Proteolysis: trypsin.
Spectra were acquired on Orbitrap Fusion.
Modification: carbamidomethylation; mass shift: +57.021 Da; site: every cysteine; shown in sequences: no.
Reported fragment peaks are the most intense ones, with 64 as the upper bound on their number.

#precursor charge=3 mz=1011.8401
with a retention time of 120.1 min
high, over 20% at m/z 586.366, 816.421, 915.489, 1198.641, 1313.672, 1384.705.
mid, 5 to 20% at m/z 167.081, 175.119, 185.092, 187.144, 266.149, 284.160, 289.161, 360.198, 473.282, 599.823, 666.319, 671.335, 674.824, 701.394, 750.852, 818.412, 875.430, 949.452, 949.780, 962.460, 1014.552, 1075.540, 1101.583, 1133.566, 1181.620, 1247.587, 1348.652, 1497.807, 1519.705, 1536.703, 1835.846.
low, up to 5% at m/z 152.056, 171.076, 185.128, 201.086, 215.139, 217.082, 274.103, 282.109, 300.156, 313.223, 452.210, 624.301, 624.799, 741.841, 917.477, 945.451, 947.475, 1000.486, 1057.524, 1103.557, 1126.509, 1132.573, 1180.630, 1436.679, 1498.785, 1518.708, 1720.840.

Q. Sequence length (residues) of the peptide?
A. 29 residues in total.

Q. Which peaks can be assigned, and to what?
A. 175.119 y1, 289.161 y2, 360.198 y3, 473.282 y4, 586.366 y5, 701.394 y6, 816.421 y7, 915.489 y8, 1014.552 y9, 1101.583 y10, 1198.641 y11, 599.823 y11++, 1313.672 y12, 1384.705 y13, 1497.807 y14, 313.223 b3, 671.335 b6, 818.412 b7, 875.430 b8, 962.460 b9, 1075.540 b10, 1132.573 b11, 1247.587 b12, 624.301 b12++, 1348.652 b13, 674.824 b13++, 1536.703 b15, 1720.840 b17, 1835.846 b18, 1180.630 y11-H2O, 1181.620 y11-NH3, 1057.524 b10-H2O, 666.319 b13-NH3++, 1518.708 b15-H2O, 1519.705 b15-NH3, 167.081 PS-H2O internal, 185.092 PS internal, 185.128 IA internal, 187.144 TL-CO internal, 201.086 AE internal, 215.139 TL internal, 217.082 DT internal, 266.149 PSV-H2O internal, 274.103 GDT internal, 284.160 PSV internal, 300.156 LAD internal, 624.799 b12++ 13C

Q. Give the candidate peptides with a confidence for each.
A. KIAENDFGSLGDTSTLADPSVVDDLIANR [99%]